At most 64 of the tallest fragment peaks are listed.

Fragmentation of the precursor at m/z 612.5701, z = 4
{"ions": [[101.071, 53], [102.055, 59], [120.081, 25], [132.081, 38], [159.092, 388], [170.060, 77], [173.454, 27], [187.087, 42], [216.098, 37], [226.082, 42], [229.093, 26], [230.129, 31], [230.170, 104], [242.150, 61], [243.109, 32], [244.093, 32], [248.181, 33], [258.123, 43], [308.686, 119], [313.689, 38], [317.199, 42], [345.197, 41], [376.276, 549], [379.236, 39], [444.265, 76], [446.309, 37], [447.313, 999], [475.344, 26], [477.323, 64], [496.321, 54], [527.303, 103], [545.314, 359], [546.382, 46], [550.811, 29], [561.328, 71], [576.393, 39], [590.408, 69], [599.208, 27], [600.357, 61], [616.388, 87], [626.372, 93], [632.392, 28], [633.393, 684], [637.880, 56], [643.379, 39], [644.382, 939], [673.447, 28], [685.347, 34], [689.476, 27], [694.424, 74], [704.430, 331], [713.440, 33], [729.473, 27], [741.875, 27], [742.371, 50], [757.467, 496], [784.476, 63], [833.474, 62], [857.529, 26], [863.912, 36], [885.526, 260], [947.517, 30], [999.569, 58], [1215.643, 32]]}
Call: [TMT6plex]-DVTVLQNTDGNNNEAWAK[TMT6plex]
Posterior probability: 0.99
Molecular formula: C99[13C]8H169N27[15N]2O36 | Monoisotopic mass: 2446.2494 Da | Intensity explained: 83% | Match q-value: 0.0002 | Protein match: Lactotransferrin (LTF, P02788) | Location: 566-583 | Organism: Homo sapiens | Precursor neutral mass: 2446.251 Da | Order not shown by the fragments: T8-D9, G10-N12
Peak identities: 447.313 (y2); 644.382 (b4); 633.393 (y3); 376.276 (y1); 757.467 (b5); 159.092 (immonium W); 545.314 (b3); 704.430 (y4); 885.526 (b6); 308.686 (y3-NH3 2+); 230.170 (whole tag); 527.303 (b3-H2O); 626.372 (b4-H2O); 616.388 (a4); 444.265 (b2); 833.474 (y5); 242.150 (internal LQ); 102.055 (immonium E); 999.569 (b7); 101.071 (immonium Q); 258.123 (internal AW); 226.082 (internal NE-H2O); 317.199 (y3 2+); 345.197 (b1); 216.098 (internal NT); 1215.643 (b9); 243.109 (internal QN); 244.093 (internal NE); 230.129 (internal AW-CO); 947.517 (y6); 729.473 (a5); 857.529 (a6); 229.093 (internal NN)

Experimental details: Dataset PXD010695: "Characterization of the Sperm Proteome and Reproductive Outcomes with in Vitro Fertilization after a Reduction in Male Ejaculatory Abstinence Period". Species of origin: Homo sapiens. Sperm proteins digested with trypsin; label-free LC-MS/MS proteomics and analysis of lysine modifications (trimethyl, butyryl, propionyl, malonyl). Conditions of this sample: material: sperm from semen; clinical group: normal. Proteins were subjected to digestion with trypsin. Spectra were recorded on Orbitrap Fusion using HCD fragmentation.